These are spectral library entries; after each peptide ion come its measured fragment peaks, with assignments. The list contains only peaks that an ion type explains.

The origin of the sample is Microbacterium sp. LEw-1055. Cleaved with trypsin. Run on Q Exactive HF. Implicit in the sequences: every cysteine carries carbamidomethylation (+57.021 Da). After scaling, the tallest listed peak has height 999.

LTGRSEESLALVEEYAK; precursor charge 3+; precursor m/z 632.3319
136.08 471 immonium Y
147.11 218 y1
187.14 999 a2
197.13 163 b2-H2O
215.14 611 b2
218.15 218 y2
381.21 131 y3
639.30 198 y5
738.37 458 y6
851.45 179 y7
860.42 260 b8
1044.53 228 b10
Certainty: almost certain, 99%

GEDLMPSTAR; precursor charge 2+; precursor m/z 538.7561
86.10 558 immonium L/I
159.08 424 a2
175.12 418 y1
187.07 209 b2
302.10 698 b3
531.29 999 y5
662.33 343 y6
Certainty: almost certain, 99%